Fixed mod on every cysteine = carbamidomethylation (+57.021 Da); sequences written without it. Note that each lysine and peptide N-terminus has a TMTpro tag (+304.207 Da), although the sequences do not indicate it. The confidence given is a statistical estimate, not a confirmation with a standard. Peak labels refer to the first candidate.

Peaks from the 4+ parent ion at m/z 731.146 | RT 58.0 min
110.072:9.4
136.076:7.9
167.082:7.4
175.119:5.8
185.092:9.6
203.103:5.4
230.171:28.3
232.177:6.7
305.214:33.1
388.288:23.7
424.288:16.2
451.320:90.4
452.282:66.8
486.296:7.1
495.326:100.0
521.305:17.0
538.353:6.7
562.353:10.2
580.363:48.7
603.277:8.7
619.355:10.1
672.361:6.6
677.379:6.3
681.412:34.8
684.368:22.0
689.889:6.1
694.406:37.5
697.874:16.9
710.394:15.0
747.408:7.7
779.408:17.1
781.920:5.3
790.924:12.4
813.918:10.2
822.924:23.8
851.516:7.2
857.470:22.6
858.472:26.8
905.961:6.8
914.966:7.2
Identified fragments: 451.32 is y1+ | 580.36 is y2+ | 681.41 is y3+ | 851.52 is y5+ | 486.30 is b3++ | 672.36 is b6++ | 779.41 is b8++ | 822.92 is b9++ | 914.97 is b11++ | 562.35 is y2-H2O+ | 813.92 is b9-H2O++ | 905.96 is b11-H2O++ | 305.21 is whole tag
Peptide matches:
1. M(+15.99)SKNEEDVSPSLEGLTEK (99%)
Matched intensity: 37%; Backbone bonds with an ion: 9 of 17; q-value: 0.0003; Taxon: Arabidopsis thaliana

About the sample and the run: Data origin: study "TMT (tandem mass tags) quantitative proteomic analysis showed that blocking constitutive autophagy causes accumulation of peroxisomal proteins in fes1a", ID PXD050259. The specimen is from Arabidopsis thaliana. The sample: material: seedlings; medium: MS solid medium. Protein digestion was performed with trypsin. Spectra from Q Exactive HF, fragmentation method HCD.